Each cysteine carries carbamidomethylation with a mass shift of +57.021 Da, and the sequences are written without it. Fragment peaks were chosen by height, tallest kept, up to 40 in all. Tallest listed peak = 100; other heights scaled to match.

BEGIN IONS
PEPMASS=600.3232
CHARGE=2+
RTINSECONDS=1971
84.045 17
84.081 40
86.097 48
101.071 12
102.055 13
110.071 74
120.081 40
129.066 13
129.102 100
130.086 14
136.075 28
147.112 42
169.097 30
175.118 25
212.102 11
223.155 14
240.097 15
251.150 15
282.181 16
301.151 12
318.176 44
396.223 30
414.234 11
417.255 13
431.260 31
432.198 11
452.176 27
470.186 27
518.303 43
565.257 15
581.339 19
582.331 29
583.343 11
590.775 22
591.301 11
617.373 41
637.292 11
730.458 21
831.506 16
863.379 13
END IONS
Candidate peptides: {"[Gln->pyro-Glu]-QEGATLVTGGKR": 0.99}
Modifications: cyclisation to pyroglutamate on the N-terminus | Chemical formula: C50H86N16O18 | Monoisotopic mass: 1198.6306 Da | Mass error: +1.0 ppm | Explained intensity: 35% | Protein's organism: Nasonia vitripennis | Observed mass: 1198.632 Da
Peaks accounted for:
84.05 a1
84.08 Imm-K-NH3
86.10 Imm-L/I
101.07 Imm-Q
102.06 Imm-E
175.12 y1
417.26 y4
452.18 b5-H2O
470.19 b5
518.30 y5
565.26 b6-H2O
617.37 y6
730.46 y7
831.51 y8

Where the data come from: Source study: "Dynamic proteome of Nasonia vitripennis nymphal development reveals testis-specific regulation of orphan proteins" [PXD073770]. organism=Nasonia vitripennis. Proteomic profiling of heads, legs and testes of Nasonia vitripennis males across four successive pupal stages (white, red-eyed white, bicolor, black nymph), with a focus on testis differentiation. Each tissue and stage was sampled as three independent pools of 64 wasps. Cleaved with trypsin. Instrument: Q Exactive HF.